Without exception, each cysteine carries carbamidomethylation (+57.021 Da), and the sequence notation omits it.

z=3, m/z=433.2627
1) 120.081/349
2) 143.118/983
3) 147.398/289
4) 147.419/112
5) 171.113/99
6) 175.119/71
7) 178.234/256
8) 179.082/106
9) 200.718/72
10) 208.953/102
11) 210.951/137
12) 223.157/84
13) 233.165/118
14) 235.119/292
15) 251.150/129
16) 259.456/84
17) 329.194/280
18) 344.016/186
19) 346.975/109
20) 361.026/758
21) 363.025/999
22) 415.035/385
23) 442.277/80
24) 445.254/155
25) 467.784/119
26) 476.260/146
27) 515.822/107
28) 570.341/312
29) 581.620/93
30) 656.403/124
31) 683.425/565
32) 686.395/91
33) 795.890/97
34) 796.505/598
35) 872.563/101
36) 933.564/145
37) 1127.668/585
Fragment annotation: 175.12 = y1 +R, 329.19 = y3 +GP, 442.28 = y4 +L, 570.34 = y6 +GA, 683.43 = y7 +L, 796.51 = y8 +L, 933.56 = y9 +H, 1127.67 = y11 +PP, 171.11 = b2 +GL, 143.12 = a2, 445.25 = internal LPPH
Best match: GLPPHLLGALGPR
Estimated confidence: 99%
Runners-up: nothing close
Modifications: none; Elemental formula: C60H100N18O14; Calculated mass: 1296.7666 Da; Precursor mass error: -0.3 ppm; Bond coverage: 8 of 12; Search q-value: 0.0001; Precursor neutral mass: 1296.766 Da

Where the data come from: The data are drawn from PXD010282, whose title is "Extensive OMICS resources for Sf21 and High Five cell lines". The study's record names Spodoptera frugiperda and Trichoplusia ni. Conditions of this sample: strain: High Five; material: cells; extract: tryptic peptides, high pH reversed-phase prefractionated; method: MaxQuant Andromeda peak list, HCD FTMS. The proteins had been digested by trypsin. These are deconvoluted peaks, so an ion of higher charge, the precursor included, can appear at its 1+ m/z.